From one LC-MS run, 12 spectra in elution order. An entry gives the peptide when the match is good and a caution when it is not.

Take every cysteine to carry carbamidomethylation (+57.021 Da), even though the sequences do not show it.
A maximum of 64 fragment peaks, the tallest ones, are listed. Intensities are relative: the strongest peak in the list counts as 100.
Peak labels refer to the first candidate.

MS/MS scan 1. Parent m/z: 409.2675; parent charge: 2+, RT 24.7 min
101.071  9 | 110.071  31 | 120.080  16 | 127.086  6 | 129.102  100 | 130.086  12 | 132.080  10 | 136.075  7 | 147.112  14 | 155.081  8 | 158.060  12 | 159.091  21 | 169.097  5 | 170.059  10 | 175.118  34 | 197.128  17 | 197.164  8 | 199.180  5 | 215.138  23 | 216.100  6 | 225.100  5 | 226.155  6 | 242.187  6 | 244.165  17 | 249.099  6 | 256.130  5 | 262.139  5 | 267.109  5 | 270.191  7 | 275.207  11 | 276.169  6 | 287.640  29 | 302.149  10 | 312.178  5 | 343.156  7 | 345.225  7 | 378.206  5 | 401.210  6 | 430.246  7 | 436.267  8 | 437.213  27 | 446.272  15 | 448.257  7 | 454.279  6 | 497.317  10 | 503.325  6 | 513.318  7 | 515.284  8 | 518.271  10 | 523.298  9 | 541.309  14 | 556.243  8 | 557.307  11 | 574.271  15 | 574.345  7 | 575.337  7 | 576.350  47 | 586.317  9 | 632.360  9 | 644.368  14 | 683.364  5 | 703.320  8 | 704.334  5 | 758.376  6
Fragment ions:
ion	m/z
y1 +K	147.112
y2 +K	275.207
y5 +PGF	576.350
y6++ +L	345.225
b2 +KL	242.187
y1-H2O	129.102
y1-NH3	130.086
immonium F	120.080
Top hit: KLPGFKK
How sure: likely, 80%

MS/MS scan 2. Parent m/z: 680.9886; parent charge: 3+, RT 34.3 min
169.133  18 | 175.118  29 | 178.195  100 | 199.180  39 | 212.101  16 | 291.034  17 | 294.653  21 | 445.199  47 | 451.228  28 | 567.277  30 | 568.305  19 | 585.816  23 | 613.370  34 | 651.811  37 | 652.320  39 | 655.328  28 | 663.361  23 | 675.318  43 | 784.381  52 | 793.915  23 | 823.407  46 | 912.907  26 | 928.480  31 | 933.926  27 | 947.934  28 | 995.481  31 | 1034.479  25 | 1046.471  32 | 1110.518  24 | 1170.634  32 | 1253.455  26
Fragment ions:
ion	m/z
y7	823.407
y9 +AT	995.481
y10 +D	1110.518
b3 +RCQ	445.199
b5 +PI	655.328
b6 +E	784.381
b8 +FD	1046.471
b16++	947.934
y16-H2O++	933.926
p-NH3+++	675.318
Top hit: RCQPIEFDATGNRDYAK
How sure: probable, 90%
Modifications: only the fixed ones
Precursor mass error: -2.1 ppm
Explained intensity: 36%
Residues the ladder does not order: R1-Q3, P4-I5, A9-T10, G11-A16

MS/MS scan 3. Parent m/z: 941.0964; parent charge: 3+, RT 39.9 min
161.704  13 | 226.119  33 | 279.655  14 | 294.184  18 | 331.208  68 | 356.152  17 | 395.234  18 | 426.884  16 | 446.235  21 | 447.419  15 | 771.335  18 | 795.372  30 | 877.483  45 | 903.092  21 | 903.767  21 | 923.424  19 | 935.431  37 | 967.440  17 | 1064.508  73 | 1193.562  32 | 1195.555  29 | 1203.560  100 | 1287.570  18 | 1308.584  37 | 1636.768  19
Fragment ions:
ion	m/z
y2 +FK	294.184
y3 +T	395.234
y8	967.440
y9 +P	1064.508
y10 +E	1193.562
y11 +D	1308.584
y14 +AEK	1636.768
y21++	1203.560
b7	771.335
p-NH3+++	935.431
int. PGA	226.119
Top hit: DGDKPEETQGKAEKDEPGAWEETFK
How sure: probable, 90%
Modifications: none
Precursor mass error: -1.9 ppm
Explained intensity: 54%
Residues the ladder does not order: D1-K4, P5-E7, T8-K11, A12-K14, G18-E22, F24-K25

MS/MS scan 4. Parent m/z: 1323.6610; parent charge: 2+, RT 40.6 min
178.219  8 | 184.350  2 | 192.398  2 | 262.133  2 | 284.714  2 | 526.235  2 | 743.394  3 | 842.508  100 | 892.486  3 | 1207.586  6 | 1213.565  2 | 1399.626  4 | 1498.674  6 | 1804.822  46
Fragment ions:
ion	m/z
y8	842.508
b16	1804.822
Top hit: AFEKLHCPEAGFSTQTVAAVGNRR
How sure: possible, 60%

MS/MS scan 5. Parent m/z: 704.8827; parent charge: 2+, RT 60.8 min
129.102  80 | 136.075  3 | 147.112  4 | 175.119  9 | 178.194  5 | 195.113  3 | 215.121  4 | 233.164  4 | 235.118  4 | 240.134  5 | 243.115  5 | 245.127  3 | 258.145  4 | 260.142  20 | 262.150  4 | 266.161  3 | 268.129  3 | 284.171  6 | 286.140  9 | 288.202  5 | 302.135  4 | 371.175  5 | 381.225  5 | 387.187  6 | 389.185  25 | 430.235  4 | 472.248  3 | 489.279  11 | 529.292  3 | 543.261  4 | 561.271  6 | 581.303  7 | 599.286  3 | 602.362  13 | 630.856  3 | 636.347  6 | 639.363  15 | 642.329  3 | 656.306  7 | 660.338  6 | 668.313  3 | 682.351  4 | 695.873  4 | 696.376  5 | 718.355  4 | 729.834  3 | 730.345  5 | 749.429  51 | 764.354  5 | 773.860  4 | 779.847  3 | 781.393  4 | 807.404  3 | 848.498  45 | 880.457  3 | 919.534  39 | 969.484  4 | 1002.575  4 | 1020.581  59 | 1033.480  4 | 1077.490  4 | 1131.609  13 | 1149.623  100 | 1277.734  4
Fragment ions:
ion	m/z
y1 +R	175.119
y2 +S	262.150
y4 +NI	489.279
y5 +I	602.362
y6 +F	749.429
y7 +V	848.498
y8 +A	919.534
y9 +T	1020.581
y10 +E	1149.623
y11++ +K	639.363
b2 +MK	260.142
b3 +E	389.185
b5 +TA	561.271
b6 +V	660.338
b7 +F	807.404
y2-NH3	245.127
y4-NH3	472.248
y9-H2O	1002.575
y10-H2O	1131.609
y11-NH3++	630.856
b2-NH3	243.115
b3-H2O	371.175
b5-H2O	543.261
b6-H2O	642.329
p-H2O++	695.873
p-NH3++	696.376
int. KE-H2O	240.134
int. KE	258.145
int. ETA	302.135
Top hit: MKETAVFINISR
How sure: confident, 99%
Modifications: none
Precursor mass error: -2.5 ppm
Explained intensity: 67%
Residues the ladder does not order: N9-I10

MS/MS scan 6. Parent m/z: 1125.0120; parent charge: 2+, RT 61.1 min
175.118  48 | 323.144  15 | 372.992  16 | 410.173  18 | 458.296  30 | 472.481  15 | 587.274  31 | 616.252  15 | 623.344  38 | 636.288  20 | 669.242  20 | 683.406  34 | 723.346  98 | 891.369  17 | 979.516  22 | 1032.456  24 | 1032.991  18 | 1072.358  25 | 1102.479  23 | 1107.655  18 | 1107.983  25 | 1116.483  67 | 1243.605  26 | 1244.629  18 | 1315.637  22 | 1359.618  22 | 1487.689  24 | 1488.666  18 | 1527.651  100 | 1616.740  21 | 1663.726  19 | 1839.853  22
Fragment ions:
ion	m/z
y1 +R	175.118
y5	623.344
y9	979.516
y11 +TY	1243.605
y13 +ED	1487.689
y16 +SHQ	1839.853
y18++ +HS	1032.456
b3 +ANH	323.144
b4 +S	410.173
b8	891.369
b6-H2O	616.252
p-NH3++	1116.483
Top hit: ANHSSHQEDTYGALDFTLSR
How sure: probable, 90%
Modifications: none
Precursor mass error: -2.2 ppm
Explained intensity: 36%
Residues the ladder does not order: A1-N2, S5-Q7, T10-Y11, G12-D15, F16-S19

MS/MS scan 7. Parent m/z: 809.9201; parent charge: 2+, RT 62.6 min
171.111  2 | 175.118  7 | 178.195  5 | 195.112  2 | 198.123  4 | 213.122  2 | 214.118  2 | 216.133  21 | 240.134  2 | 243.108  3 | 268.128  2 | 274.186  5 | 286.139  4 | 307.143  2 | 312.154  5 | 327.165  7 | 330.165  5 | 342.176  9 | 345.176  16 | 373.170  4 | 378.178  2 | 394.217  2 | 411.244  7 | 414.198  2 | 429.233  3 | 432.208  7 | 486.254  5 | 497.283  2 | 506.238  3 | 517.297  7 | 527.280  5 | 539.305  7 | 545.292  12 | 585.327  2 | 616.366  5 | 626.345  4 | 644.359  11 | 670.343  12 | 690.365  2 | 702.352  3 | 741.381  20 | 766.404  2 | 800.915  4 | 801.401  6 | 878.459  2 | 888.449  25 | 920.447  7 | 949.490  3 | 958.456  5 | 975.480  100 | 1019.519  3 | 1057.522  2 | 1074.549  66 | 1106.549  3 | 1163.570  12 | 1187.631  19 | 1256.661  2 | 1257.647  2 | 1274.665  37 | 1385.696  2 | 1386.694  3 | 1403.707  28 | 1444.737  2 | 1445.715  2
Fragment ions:
ion	m/z
y1 +R	175.118
y2 +V	274.186
y3 +H	411.244
y4 +Q	539.305
y5 +M	670.343
y6 +A	741.381
y7 +F	888.449
y8 +S	975.480
y9 +V	1074.549
y10 +L	1187.631
y11 +S	1274.665
y12 +E	1403.707
y12++	702.352
y13++ +K	766.404
b2 +SK	216.133
b3 +E	345.176
b4 +S	432.208
b5 +L	545.292
b6 +V	644.359
b8 +SF	878.459
b9 +A	949.490
y3-NH3	394.217
y8-NH3	958.456
y9-NH3	1057.522
y11-H2O	1256.661
y11-NH3	1257.647
y12-H2O	1385.696
b2-H2O	198.123
b3-H2O	327.165
b4-H2O	414.198
b5-H2O	527.280
b6-H2O	626.345
a5	517.297
a6	616.366
p-H2O++	800.915
p-NH3++	801.401
int. ESL-H2O	312.154
int. ESL	330.165
int. ESLV	429.233
y12-H2O iso1	1386.694
Top hit: SKESLVSFAMQHVR
How sure: confident, 99%
Modifications: none
Precursor mass error: -2.5 ppm
Explained intensity: 85%
Residues the ladder does not order: none
Likely also present: VNQIGSVTEAIQACK (2+), giving b2 214.118, y2 307.143, b3 342.176, y3 378.178, y4 506.238, y8 920.447, y9 1019.519, y10 1106.549, y11 1163.570

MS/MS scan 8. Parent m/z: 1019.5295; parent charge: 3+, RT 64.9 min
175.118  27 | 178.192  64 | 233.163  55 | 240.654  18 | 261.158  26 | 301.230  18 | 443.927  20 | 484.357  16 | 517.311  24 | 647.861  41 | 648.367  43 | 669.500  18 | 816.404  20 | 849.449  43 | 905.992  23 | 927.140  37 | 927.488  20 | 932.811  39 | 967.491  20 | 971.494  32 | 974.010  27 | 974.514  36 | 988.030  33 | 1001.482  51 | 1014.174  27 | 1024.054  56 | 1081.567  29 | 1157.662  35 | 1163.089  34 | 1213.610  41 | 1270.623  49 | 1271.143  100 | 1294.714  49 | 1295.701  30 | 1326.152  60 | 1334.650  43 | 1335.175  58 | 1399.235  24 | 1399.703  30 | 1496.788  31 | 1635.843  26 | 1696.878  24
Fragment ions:
ion	m/z
y1 +R	175.118
y10	1157.662
y11 +H	1294.714
y11++	647.861
y13 +SD	1496.788
y15 +SL	1696.878
y17++ +HL	974.010
y22++	1270.623
y23++ +Q	1334.650
y24+++ +K	932.811
b2 +FL	261.158
b4 +KQ	517.311
y23-NH3++	1326.152
a2	233.163
y11++ iso1	648.367
y17++ iso1	974.514
Top hit: FLKQDTYDVHLSLSDHGNKEQLTVIR
How sure: probable, 90%
Modifications: none
Precursor mass error: -2.0 ppm
Explained intensity: 41%
Residues the ladder does not order: F1-L2, D5-V9, H10-L11, S12-L13, S14-D15, G17-I25

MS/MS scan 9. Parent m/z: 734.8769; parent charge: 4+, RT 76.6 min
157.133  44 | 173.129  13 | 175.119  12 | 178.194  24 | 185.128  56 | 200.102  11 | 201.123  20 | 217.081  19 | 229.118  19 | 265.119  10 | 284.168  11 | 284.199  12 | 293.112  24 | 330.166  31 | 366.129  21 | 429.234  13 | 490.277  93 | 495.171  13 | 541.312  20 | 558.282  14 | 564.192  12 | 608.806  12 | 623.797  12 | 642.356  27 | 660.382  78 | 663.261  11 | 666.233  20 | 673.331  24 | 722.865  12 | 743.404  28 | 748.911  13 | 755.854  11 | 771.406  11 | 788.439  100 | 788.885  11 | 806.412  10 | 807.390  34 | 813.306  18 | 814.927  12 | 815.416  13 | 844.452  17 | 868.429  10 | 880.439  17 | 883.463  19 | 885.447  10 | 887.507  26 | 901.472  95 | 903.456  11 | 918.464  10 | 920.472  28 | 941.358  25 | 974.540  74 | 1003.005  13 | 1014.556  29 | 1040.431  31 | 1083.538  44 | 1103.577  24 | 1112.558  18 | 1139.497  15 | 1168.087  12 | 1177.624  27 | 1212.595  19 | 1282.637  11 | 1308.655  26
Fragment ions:
ion	m/z
y2 +HK	284.168
y5 +GSL	541.312
y6 +T	642.356
y7 +T	743.404
y8 +T	844.452
y9 +G	901.472
y10 +L	1014.556
y11 +Y	1177.624
y12 +M	1308.655
y21++	1112.558
b2 +LA	185.128
b3 +V	284.199
b16++	814.927
b17++ +M	880.439
y9-H2O	883.463
y22-NH3++	1168.087
b16-NH3++	806.412
a2	157.133
int. VET	330.166
Top hit: LAVETAQGLDGHSHLVMYLGTTTGSLHK
How sure: probable, 90%
Modifications: none
Precursor mass error: -2.6 ppm
Explained intensity: 33%
Residues the ladder does not order: L1-A2, E4-Q7, G8-V16, G24-L26, H27-K28

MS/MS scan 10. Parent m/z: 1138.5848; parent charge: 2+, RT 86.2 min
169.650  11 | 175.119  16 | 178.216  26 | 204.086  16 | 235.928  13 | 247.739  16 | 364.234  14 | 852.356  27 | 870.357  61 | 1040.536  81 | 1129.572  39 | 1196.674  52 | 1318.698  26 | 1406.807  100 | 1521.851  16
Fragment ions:
ion	m/z
y10	1196.674
y12 +PL	1406.807
y13 +D	1521.851
b8	870.357
b8-H2O	852.356
p-H2O++	1129.572
Top hit: EGTKDSHDPLPSWAELLRPK
How sure: possible, 60%

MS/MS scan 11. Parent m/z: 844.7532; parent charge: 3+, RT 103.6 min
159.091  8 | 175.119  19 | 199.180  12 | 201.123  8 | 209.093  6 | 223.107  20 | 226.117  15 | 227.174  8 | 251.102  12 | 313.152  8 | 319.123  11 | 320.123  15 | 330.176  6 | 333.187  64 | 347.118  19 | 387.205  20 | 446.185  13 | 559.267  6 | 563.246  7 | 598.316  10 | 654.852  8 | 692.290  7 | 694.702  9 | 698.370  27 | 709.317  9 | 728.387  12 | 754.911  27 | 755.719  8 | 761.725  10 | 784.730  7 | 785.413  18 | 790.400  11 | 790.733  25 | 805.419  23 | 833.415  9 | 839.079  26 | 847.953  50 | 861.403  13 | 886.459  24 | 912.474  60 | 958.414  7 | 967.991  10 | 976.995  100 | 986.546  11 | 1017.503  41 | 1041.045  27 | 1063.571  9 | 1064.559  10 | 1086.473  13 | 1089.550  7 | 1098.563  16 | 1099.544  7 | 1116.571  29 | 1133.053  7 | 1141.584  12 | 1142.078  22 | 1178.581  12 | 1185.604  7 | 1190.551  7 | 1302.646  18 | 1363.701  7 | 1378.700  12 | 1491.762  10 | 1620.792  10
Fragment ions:
ion	m/z
y1 +R	175.119
y3 +AS	333.187
y7	805.419
y10++ +AYR	598.316
y11++ +L	654.852
y12++ +S	698.370
y13++ +I	754.911
y14++ +W	847.953
y15++ +E	912.474
y16++ +E	976.995
y17++ +K	1041.045
y19++ +SN	1141.584
y20+++ +S	790.400
b2 +YS	251.102
b6	709.317
y12-NH3	1378.700
y16-H2O++	967.991
y18-NH3++	1089.550
b3-H2O	320.123
b5-NH3	563.246
b6-NH3	692.290
a2	223.107
p-NH3+++	839.079
int. IS	201.123
int. SNK	330.176
int. WIS	387.205
immonium W	159.091
y20+++ iso1	790.733
y19++ iso1	1142.078
Top hit: YSSNKEEWISLAYRPFLDASR
How sure: confident, 99%
Modifications: none
Precursor mass error: -2.7 ppm
Explained intensity: 60%
Residues the ladder does not order: S3-N4, A12-R14, P15-D18, A19-S20

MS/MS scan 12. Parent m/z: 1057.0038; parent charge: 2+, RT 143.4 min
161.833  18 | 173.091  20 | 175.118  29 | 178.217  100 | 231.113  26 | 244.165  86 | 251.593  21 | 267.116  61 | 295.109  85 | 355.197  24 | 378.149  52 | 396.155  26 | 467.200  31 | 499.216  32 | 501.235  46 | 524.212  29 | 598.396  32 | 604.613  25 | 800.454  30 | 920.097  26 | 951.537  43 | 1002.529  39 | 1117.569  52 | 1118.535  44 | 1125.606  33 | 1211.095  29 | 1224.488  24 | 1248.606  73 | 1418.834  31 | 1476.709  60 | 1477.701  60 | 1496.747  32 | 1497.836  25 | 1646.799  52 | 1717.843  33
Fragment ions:
ion	m/z
y2 +PK	244.165
y5 +ILQ	598.396
y7 +SD	800.454
y9 +MA	1002.529
y10 +D	1117.569
y11 +M	1248.606
y13 +DL	1476.709
y15 +GI	1646.799
y16 +A	1717.843
b2 +M[+15.9949]F	295.109
b3 +T	396.155
b4 +A	467.200
b5 +G	524.212
y3-NH3	355.197
b2-CH4SO	231.113
b3-H2O	378.149
b11-H2O	1224.488
a2	267.116
int. TA	173.091
y13 iso1	1477.701
Top hit: M[+15.9949]FTAGIDLMDMASDILQPK
How sure: confident, 99%
Modifications: oxidation on M1
Precursor mass error: -0.5 ppm
Explained intensity: 63%
Residues the ladder does not order: M1-F2, D7-L8, M11-A12, S13-D14, I15-Q17, P18-K19

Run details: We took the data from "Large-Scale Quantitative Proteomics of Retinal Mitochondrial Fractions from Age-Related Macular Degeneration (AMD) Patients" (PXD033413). The sample is from Homo sapiens. Sample conditions: material: retinal pigment epithelium, organelle-enriched fraction; clinical group: early AMD (Minnesota Grading System stage 2). Cleavage enzyme: trypsin. The instrument used was Orbitrap Fusion Lumos.